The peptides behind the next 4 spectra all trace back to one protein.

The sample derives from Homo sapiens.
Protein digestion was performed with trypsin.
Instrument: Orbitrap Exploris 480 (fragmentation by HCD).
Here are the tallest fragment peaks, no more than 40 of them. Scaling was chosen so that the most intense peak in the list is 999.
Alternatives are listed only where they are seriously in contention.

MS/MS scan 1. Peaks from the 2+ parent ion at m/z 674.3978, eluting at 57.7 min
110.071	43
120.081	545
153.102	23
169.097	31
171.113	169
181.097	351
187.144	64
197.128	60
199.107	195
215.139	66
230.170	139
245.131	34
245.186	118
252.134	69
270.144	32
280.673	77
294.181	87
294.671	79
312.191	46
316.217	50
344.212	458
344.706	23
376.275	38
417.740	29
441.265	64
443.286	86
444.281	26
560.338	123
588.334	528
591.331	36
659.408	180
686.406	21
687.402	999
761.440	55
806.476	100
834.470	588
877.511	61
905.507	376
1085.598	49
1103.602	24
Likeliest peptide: [TMT6plex]-NPFVFAPTLL, 99%
Fragment ions: immonium F (120.081), internal AP (169.097), internal PT-28 (171.113), internal PT-18 (181.097), internal TL-28 (187.144), internal TL-18 (197.128), internal PT (199.107), internal TL (215.139), tag ion (230.170), y2 (245.186), internal APT-18 (252.134), internal APT (270.144), internal PTL-18 (294.181), internal PTL (312.191), a1 (316.217), b1 (344.212), b2 (441.265), y4 (443.286), a3 (560.338), b3 (588.334), a4 (659.408), b4 (687.402), a5 (806.476), b5 (834.470), a6 (877.511), b6 (905.507), b8-18 (1085.598), b8 (1103.602)

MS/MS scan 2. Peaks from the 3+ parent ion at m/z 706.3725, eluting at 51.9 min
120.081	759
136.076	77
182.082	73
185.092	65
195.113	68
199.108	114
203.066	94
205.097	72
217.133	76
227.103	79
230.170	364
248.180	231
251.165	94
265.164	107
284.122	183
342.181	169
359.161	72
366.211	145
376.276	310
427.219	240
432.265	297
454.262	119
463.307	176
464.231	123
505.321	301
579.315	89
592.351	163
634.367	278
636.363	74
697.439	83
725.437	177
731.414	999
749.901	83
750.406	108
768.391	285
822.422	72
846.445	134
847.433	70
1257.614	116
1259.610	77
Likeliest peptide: SDVGFLPPFPTLDPEEK[TMT6plex], 99%
Fragment ions: immonium F (120.081), internal PP (195.113), internal PT (199.108), b2 (203.066), internal GF (205.097), internal PE (227.103), tag ion (230.170), b3-18 (284.122), internal PPF (342.181), b4 (359.161), y4^2 (366.211), y1 (376.276), internal PTLD (427.219), y2 (505.321), y8^2 (579.315), y3 (634.367), y4 (731.414), y11^2 (749.901), y11^2 13C (750.406), y5 (846.445)

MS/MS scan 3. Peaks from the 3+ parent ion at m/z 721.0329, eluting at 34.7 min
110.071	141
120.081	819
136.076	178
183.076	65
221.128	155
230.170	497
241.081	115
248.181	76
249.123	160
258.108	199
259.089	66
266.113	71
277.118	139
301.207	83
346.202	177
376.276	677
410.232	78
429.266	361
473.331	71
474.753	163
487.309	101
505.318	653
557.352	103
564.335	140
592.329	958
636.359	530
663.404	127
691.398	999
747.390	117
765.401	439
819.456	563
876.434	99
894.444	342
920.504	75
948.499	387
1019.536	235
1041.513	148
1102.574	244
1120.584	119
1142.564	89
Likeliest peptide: [TMT6plex]-AQYVQEATFEEMEK[TMT6plex], 99%
Fragment ions: immonium F (120.081), immonium Y (136.076), internal TF-28 (221.128), tag ion (230.170), internal TF (249.123), internal QE (258.108), internal FE (277.118), b1 (301.207), y1 (376.276), b2 (429.266), y2-18 (487.309), y2 (505.318), a3 (564.335), b3 (592.329), y3 (636.359), a4 (663.404), b4 (691.398), y4-18 (747.390), y4 (765.401), b5 (819.456), y5-18 (876.434), y5 (894.444), a6 (920.504), b6 (948.499), b7 (1019.536), y6 (1041.513), b8-18 (1102.574), b8 (1120.584), y7 (1142.564)

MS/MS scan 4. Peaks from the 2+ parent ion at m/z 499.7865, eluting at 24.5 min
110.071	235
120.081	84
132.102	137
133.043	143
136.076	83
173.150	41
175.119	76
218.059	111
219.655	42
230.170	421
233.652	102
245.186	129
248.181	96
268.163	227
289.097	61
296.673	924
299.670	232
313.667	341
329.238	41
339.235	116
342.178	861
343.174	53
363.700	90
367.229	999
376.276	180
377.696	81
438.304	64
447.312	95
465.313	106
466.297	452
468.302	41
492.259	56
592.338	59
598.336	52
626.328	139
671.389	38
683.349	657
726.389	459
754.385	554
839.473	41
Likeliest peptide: [TMT6plex]-HVC[Carbamidomethyl]GALL, 99%
Fragment ions: immonium H (110.071), y1 (132.102), immonium C(cam) (133.043), internal C[Carbamidomethyl]G (218.059), tag ion (230.170), y2 (245.186), internal C[Carbamidomethyl]GA (289.097), a1 (339.235), b4^2 (342.178), b1 (367.229), b5^2 (377.696), a2 (438.304), b2 (466.297), a3 (598.336), b3 (626.328), b4 (683.349), a5 (726.389), b5 (754.385)

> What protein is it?
Afamin (AFM, P43652).

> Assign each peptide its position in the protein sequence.
AQYVQEATFEEMEK (52-65), SDVGFLPPFPTLDPEEK (131-147), NPFVFAPTLL (170-179), HVCGALL (222-228).

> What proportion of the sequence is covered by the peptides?
Coverage = 48/599 residues = 8%.